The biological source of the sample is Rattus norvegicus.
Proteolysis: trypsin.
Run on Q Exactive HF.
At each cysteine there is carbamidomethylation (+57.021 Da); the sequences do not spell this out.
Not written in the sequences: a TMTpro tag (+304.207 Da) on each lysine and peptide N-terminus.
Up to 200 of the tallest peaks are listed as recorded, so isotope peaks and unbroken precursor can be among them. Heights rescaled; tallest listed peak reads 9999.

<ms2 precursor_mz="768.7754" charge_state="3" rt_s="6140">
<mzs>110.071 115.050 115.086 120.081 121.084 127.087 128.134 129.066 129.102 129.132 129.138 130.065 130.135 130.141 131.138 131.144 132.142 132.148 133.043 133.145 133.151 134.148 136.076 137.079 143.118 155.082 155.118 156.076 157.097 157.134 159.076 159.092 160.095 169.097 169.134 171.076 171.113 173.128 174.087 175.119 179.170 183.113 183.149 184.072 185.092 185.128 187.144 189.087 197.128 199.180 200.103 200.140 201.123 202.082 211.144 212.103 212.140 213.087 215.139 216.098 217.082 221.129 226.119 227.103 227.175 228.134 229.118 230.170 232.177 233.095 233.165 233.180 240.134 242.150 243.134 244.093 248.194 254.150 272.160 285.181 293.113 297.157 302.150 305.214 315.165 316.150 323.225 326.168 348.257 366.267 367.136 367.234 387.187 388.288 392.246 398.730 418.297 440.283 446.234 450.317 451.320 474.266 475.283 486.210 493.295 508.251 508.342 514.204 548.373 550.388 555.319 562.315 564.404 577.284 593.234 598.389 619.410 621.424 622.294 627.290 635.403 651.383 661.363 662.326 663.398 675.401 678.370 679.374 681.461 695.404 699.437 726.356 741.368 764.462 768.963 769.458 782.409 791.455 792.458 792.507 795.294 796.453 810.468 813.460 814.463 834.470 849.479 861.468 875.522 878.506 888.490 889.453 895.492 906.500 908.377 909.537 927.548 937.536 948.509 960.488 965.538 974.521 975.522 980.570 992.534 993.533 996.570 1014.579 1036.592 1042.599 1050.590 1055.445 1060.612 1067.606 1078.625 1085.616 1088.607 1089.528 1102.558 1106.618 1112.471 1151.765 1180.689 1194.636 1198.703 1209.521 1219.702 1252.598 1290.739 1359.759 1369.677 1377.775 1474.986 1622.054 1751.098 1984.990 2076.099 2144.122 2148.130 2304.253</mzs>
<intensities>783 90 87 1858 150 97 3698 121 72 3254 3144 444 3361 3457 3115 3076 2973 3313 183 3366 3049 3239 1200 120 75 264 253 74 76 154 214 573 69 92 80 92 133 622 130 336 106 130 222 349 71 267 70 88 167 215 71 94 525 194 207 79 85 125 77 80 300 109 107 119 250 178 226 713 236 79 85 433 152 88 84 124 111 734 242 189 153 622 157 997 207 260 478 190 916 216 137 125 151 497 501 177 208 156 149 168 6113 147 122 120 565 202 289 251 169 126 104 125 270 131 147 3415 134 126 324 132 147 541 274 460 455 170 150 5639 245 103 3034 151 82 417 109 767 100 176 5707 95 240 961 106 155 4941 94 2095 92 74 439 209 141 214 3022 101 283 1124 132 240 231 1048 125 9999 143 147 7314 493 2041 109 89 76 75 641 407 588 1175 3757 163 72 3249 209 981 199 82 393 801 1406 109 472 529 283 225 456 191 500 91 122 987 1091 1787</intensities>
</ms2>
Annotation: 451.320 [y1+] | 598.389 [y2+] | 699.437 [y3+] | 814.463 [y4+] | 927.548 [y5+] | 1014.579 [y6+] | 1085.616 [y7+] | 1198.703 [y8+] | 392.246 [b1+] | 493.295 [b2+] | 679.374 [b3+] | 792.458 [b4+] | 849.479 [b5+] | 906.500 [b6+] | 993.533 [b7+] | 1106.618 [b8+] | 1219.702 [b9+] | 1290.739 [b10+] | 1377.775 [b11+] | 796.453 [y4-H2O+] | 398.730 [y4-H2O++] | 909.537 [y5-H2O+] | 996.570 [y6-H2O+] | 1067.606 [y7-H2O+] | 1180.689 [y8-H2O+] | 475.283 [b2-H2O+] | 661.363 [b3-H2O+] | 888.490 [b6-H2O+] | 975.522 [b7-H2O+] | 1088.607 [b8-H2O+] | 1359.759 [b11-H2O+] | 651.383 [a3+] | 764.462 [a4+] | 878.506 [a6+] | 965.538 [a7+] | 1078.625 [a8+] | 115.050 [int. GG] | 143.118 [int. IG-CO] | 157.134 [int. LA-CO] | 159.076 [int. AS] | 171.113 [int. IG] | 173.128 [int. SI-CO] | 183.113 [int. SI-H2O] | 184.072 [int. GGS-H2O] | 185.128 [int. LA] | 189.087 [int. DT-CO] | 199.180 [int. IL-CO] | 201.123 [int. SI] | 202.082 [int. GGS] | 217.082 [int. DT] | 227.175 [int. IL] | 228.134 [int. IGG] | 229.118 [int. LD] | 254.150 [int. LAS-H2O] | 272.160 [int. LAS] | 315.165 [int. IGGS] | 316.150 [int. SLD] | 387.187 [int. ASLD] | 120.081 [Imm-F] | 159.092 [Imm-W] | 305.214 [tag ion] | 128.134 [reporter ion] | 129.132 [reporter ion] | 129.138 [reporter ion] | 130.135 [reporter ion] | 130.141 [reporter ion] | 131.138 [reporter ion] | 131.144 [reporter ion] | 132.142 [reporter ion] | 132.148 [reporter ion] | 133.145 [reporter ion] | 133.151 [reporter ion] | 134.148 [reporter ion] | 121.084 [Imm-F M+1] | 160.095 [Imm-W M+1]
Candidate: STWIGGSILASLDTFK (confidence 0.99)
Chemical formula: C94[13C]14H172N20[15N]4O30; Calculated monoisotopic mass: 2303.3022 Da; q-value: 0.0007